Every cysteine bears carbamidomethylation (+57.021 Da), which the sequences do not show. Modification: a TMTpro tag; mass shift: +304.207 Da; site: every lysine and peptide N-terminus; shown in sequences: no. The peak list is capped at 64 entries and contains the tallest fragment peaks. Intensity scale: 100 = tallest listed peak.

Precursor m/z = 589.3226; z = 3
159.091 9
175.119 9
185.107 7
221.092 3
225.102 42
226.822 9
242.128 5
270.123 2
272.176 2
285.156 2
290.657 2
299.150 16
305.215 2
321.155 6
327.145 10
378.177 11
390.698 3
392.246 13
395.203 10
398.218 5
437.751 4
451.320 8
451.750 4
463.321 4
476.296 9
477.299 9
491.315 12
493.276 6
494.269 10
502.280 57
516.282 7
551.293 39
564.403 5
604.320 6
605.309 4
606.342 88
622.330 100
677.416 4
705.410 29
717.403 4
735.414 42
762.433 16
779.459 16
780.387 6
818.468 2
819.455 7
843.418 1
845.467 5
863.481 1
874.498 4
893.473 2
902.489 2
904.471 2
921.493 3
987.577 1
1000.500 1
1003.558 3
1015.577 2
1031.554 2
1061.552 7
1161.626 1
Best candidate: SVDVGT(-h2o)WIAGVGYR 90%
Modified residues: dehydration on T6
Theoretical neutral mass: 1764.9484 Da
Precursor error: -1.4 ppm
Measured neutral mass: 1764.946 Da
Matched peaks: y1 = 175.119, y3 = 395.203, y4 = 494.269, y5 = 551.293, y6 = 622.330, y7 = 735.414, y8 = 921.493, y10 = 1061.552, b1 = 392.246, b2 = 491.315, b3 = 606.342, b4 = 705.410, b5 = 762.433, b6 = 845.467, b7 = 1031.554, y2-NH3 = 321.155, y3-NH3 = 378.177, y6-NH3 = 605.309, y8-NH3 = 904.471, a2 = 463.321, a4 = 677.416, a7 = 1003.558, internal GY = 221.092, internal T(-h2o)W-CO = 242.128, internal T(-h2o)W = 270.123, internal AGVG = 285.156, internal GT(-h2o)W = 327.145, imm. W = 159.091, whole tag = 305.215

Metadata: Proteins were digested with trypsin. The instrument used was Orbitrap Fusion Lumos.